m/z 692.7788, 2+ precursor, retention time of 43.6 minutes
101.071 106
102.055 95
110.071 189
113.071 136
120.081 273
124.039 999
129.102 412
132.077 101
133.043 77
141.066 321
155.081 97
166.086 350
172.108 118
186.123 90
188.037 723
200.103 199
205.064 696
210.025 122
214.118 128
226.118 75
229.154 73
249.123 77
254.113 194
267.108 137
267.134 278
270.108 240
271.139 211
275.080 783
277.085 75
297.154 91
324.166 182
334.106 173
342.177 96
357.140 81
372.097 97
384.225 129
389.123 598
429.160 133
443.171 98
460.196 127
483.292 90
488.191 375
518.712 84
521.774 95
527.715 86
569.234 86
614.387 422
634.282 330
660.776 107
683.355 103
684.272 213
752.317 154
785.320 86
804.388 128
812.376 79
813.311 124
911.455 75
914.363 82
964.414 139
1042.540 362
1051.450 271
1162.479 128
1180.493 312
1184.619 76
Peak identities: y1 166.086, y2 267.134, y5 634.282, y7 804.388, y8 964.414, y9 1051.450, y10 1180.493, b2 205.064, b3 334.106, y2-H2O 249.123, y10-H2O 1162.479, b2-CH4SO 141.066, b3-CH4SO 270.108, b4-CH4SO 357.140, prec-CH4SO^2 660.776, prec-NH3^2 684.272, imm(E) 102.055, imm(H) 110.071, imm(F) 120.081, imm(C(cam)) 133.043
Proposed peptides:
  GM[+15.9949]ESC[+57.0215]GIHETTF (prob. 0.99)
Elemental formula: C56H85N15O22S2 | Theoretical neutral mass: 1383.5435 Da | Matched intensity: 34% | Neutral mass: 1383.543 Da | Residues the ladder does not order: G1-M2, G6-I7, H8-T10

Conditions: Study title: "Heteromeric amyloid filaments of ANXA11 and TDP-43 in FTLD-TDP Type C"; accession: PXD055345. Sample: Homo sapiens. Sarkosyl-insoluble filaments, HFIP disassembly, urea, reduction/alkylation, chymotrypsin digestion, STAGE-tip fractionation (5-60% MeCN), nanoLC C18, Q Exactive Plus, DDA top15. Recorded for this sample: material: prefrontal cortex, sarkosyl-insoluble filament extract; clinical group: FTLD-TDP type C; extract: sarkosyl-insoluble, chymotrypsin digest; fraction: 1. The protease used was chymotrypsin. Instrument = Q Exactive Plus; fragmentation = HCD.